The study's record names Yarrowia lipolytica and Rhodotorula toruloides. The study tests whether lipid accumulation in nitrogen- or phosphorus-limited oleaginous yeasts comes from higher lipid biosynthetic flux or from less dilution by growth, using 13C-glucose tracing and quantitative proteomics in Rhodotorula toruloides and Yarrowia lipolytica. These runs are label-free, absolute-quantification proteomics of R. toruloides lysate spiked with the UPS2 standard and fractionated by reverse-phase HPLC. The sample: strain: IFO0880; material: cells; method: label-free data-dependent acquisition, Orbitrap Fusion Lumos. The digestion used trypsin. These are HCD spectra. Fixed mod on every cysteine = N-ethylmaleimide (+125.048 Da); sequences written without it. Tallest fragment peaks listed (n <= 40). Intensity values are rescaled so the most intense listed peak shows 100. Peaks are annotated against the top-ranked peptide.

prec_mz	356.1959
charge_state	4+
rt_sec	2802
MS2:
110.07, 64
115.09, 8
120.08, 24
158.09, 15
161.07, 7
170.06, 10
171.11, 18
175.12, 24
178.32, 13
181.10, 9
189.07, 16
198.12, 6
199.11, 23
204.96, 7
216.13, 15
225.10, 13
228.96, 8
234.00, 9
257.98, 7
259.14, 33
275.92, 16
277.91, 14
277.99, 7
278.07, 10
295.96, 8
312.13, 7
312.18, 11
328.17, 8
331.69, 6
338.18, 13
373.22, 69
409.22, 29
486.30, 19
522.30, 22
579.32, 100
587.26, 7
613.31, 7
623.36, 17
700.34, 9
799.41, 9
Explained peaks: y1+ +R = 175.12; y3+ +PT = 373.22; y4+ +I = 486.30; y5+ +H = 623.36; y5++ = 312.18; b3+ +SSH = 312.13; b5+ +FQ = 587.26; b6+ +L = 700.34; b7+ +V = 799.41; y1-NH3+ = 158.09; y2-NH3+ = 259.14; PT-CO internal = 171.11; PT-H2O internal = 181.10; PT internal = 199.11; SH internal = 225.10; imm(H) = 110.07; imm(F) = 120.08
Proposed sequence: SSHFQLVHIPTR
Match confidence: almost certain, 99%
Other candidates: none
Chemical formula: C64H100N20O17 | Theoretical neutral mass: 1420.7575 Da | Precursor error: -2.1 ppm | Bond coverage: 7 of 11 | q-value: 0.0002 | Observed mass: 1420.754 Da